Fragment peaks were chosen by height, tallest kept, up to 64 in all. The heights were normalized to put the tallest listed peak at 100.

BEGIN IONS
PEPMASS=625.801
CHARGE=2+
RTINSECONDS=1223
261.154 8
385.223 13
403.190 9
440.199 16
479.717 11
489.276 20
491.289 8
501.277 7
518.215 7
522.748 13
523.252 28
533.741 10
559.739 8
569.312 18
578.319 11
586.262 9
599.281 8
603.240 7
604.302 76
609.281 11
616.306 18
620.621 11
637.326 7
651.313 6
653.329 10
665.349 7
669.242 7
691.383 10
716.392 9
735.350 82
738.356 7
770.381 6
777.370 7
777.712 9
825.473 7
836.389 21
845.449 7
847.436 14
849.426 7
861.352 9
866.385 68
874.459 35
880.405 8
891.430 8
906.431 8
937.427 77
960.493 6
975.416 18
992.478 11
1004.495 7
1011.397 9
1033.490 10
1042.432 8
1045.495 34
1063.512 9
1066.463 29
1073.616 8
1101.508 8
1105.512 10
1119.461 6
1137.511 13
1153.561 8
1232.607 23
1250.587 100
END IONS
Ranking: {"LAEAMMDSNIR": 0.99}
Modifications: none | Calculated mass: 1249.5795 Da | Matched intensity: 45% | Cleavages seen: 7 of 10 | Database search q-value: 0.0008 | Neutral mass: 1249.587 Da
Labelled peaks:
- 385.223: y3-17
- 489.276: y4
- 533.741: y9^2
- 604.302: y5
- 735.350: y6
- 866.385: y7
- 937.427: y8
- 1066.463: y9
- 1137.511: y10
- 1250.587: parent

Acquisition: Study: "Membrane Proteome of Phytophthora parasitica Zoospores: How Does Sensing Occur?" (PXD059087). Sample origin: Phytophthora nicotianae. Conditions of this sample: material: zoospore flagella membrane fraction; time: zoospore stage; medium: V8 liquid medium, then 2% water agar for 7 days, zoospores released in water; extract: membrane-enriched (Mem-PER), SDS-PAGE gel band in-gel tryptic digest. Proteolysis was carried out with trypsin. The peptides were measured on timsTOF Pro.